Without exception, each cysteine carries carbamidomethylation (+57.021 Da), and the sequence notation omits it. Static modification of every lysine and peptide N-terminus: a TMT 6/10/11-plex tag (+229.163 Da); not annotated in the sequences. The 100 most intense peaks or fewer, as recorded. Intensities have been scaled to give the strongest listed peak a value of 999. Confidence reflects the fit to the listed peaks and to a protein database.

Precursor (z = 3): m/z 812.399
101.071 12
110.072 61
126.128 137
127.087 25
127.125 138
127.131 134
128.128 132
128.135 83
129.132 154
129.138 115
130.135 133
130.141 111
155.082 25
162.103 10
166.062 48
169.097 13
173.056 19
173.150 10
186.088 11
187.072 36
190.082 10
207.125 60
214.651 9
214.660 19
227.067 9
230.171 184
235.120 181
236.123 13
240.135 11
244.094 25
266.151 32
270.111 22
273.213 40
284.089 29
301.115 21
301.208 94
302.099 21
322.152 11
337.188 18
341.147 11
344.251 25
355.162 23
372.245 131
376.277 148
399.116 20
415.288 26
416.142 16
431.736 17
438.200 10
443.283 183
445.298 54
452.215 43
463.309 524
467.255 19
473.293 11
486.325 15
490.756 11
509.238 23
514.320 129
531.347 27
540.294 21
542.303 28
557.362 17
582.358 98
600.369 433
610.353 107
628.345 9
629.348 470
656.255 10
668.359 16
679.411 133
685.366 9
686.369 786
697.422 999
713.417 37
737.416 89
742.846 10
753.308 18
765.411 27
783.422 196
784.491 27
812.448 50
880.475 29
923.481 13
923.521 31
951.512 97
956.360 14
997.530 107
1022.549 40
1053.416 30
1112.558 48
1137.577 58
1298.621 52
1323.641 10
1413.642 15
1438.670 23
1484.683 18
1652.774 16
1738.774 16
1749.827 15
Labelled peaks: y(4) at 697.42 | b(6) at 686.37 | y(2) at 463.31 | b(5) at 629.35 | y(3) at 600.37 | b(7) at 783.42 | intact tag at 230.17 | b(3) at 443.28 | internal PH at 235.12 | reporter at 129.13 | y(1) at 376.28 | reporter at 127.13 | reporter at 126.13 | reporter at 127.13 | y(4)-H2O at 679.41 | reporter at 130.14 | reporter at 128.13 | b(2) at 372.25 | b(4) at 514.32 | reporter at 129.14 | reporter at 130.14 | y(7) at 997.53 | y(3)-H2O at 582.36 | b(9) at 951.51 | b(1) at 301.21 | reporter at 128.14 | imm. H at 110.07 | internal PH-CO at 207.13 | b(11) at 1137.58 | y(2)-H2O at 445.30 | y(10) at 1298.62 | y(8) at 1112.56 | internal PPAAD at 452.22 | b(10) at 1022.55 | a(1) at 273.21 | internal AD at 187.07 | internal PPA at 266.15 | a(9) at 923.52 | internal DGE-H2O at 284.09 | b(8) at 880.48 | b(7)-H2O at 765.41 | a(3) at 415.29 | internal GP-CO at 127.09 | internal GP at 155.08 | internal QD at 244.09 | a(2) at 344.25 | internal PAAD at 355.16 | b(14) at 1438.67 | internal PPAADG at 509.24 | internal DGP at 270.11 | internal DGE at 302.10 | internal DGQ at 301.12 | internal DG at 173.06 | y(12) at 1484.68 | internal PPAA at 337.19 | b(17) at 1738.77 | internal DGQD at 416.14 | y(14) at 1652.77 | b(6)-H2O at 668.36 | y(15) at 1749.83 | a(4) at 486.33 | y(11) at 1413.64 | y(6)-NH3 at 923.48 | internal PA at 169.10 | internal PH isotope at 236.12 | imm. Q at 101.07 | internal PAA at 240.14 | internal PHS at 322.15 | internal GQ at 186.09 | internal QDP at 341.15 | y(7)-NH3++ at 490.76 | b(13) at 1323.64 | y(12)++ at 742.85
Best match: AAAADGPPAADGEDGQDPHSK - 0.99
PTMs: only the fixed ones
Elemental formula: C96[13C]8H161N27[15N]2O38
Calculated monoisotopic mass: 2434.1766 Da
Bond coverage: 17 of 20
Protein: Thioredoxin domain-containing protein 5 (TXNDC5, Q8NBS9)
Protein positions: 43-63
Measured neutral mass: 2434.175 Da
Stretches of unproven order: G12-E13, G15-D17

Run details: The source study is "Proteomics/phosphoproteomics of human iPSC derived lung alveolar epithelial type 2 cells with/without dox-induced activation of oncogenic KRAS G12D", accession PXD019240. Sample origin: Homo sapiens. Conditions of this sample: strain: iPSC line with NKX2-1 GFP and SFTPC tdTomato reporters; material: iPSC-derived alveolar epithelial type 2 cells; genotype: doxycycline-inducible KRAS G12D in AAVS1; extract: whole proteome; tmt mix: doxycycline vs vehicle. The protein sample was treated with trypsin for digestion. The mass spectrometer was Q Exactive HF-X. Fragments with a clear isotope pattern were recalculated as singly charged ions.